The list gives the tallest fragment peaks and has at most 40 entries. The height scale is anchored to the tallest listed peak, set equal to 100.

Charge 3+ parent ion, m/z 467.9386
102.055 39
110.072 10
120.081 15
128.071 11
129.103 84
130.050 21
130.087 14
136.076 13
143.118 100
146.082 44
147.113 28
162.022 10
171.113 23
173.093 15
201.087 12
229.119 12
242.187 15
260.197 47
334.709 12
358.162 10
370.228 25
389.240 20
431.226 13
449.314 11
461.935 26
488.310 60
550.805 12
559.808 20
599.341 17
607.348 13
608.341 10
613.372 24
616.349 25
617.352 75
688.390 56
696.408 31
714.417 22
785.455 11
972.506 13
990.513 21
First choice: GLIKGSGTAEVELK, near certain, 99%
Modifications: none
Molecular formula: C61H108N16O21
Theoretical neutral mass: 1400.7875 Da
Precursor mass error: +4.6 ppm
Matched intensity: 81%
Backbone bonds with an ion: 10 of 13
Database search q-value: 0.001
Source protein: Pyruvate kinase PKM (PKM, P14618)
Residues: 122-135
Organism: Homo sapiens
Neutral mass: 1400.794 Da
Peak annotations: 102.055: Imm-E, 129.103: y1-H2O, 130.087: y1-NH3, 143.118: a2, 147.113: y1, 171.113: b2, 173.093: int. TA, 201.087: int. AE, 229.119: int. EV, 242.187: y2-H2O, 260.197: y2, 358.162: int. EVE, 389.240: y3, 461.935: parent-H2O^3+, 488.310: y4, 550.805: y11-H2O^2+, 559.808: y11^2+, 599.341: y5-H2O, 607.348: y12-H2O^2+, 613.372: b7, 616.349: y12^2+, 617.352: y5, 688.390: y6, 696.408: b8-H2O, 714.417: b8, 785.455: b9, 972.506: y10-H2O, 990.513: y10

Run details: Derived from Homo sapiens. The sample: genotype: CPE knockout. Peptides analyzed as is, no protease digest. Measured on Orbitrap Exploris 480.